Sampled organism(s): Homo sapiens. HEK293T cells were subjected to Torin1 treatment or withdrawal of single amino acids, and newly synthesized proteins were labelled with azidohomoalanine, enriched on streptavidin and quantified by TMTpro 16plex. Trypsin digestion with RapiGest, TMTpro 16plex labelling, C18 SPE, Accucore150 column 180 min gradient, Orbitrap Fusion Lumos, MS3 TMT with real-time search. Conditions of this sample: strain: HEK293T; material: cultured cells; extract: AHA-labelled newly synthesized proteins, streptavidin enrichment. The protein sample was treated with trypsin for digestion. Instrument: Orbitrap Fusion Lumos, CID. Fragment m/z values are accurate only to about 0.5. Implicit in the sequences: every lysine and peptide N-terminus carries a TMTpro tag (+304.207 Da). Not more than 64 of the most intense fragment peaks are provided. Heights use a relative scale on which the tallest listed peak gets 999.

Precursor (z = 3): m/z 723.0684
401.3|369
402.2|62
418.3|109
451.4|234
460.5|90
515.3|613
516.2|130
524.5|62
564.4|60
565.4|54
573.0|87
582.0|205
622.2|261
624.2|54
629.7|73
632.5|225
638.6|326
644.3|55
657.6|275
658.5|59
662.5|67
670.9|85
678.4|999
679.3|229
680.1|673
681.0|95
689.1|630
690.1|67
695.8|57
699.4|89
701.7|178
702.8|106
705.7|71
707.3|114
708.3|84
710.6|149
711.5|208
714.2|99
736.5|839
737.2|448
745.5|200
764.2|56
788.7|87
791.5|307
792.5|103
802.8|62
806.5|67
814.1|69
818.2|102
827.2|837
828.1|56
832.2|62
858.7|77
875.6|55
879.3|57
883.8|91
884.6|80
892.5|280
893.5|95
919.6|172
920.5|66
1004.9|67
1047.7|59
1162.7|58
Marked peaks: 401.3 -> y3 | 515.3 -> y4 | 678.4 -> y5 | 791.5 -> y6 | 892.5 -> y7 | 418.3 -> b1 | 632.5 -> b3 | 806.5 -> b5 | 919.6 -> b6 | 460.5 -> b6(2+) | 1047.7 -> b7 | 1162.7 -> b8 | 582.0 -> b8(2+) | 638.6 -> b9(2+) | 689.1 -> b10(2+) | 745.5 -> b11(2+) | 827.2 -> b12(2+) | 573.0 -> b8-H2O(2+) | 680.1 -> b10-H2O(2+) | 736.5 -> b11-H2O(2+) | 818.2 -> b12-H2O(2+) | 402.2 -> y3 iso1 | 516.2 -> y4 iso1 | 679.3 -> y5 iso1 | 792.5 -> y6 iso1 | 893.5 -> y7 iso1 | 920.5 -> b6 iso1
Top hit: ITISSLQDLTLYNPER - confident
Modified residues: only the fixed ones; Elemental formula: C90[13C]7H160N22[15N]2O31; Theoretical neutral mass: 2166.1857 Da; Protein: Insulin-like growth factor 2 mRNA-binding protein 1 (IGF2BP1, Q9NZI8); Order not fixed by the main ion series: T2-I3, P14-R16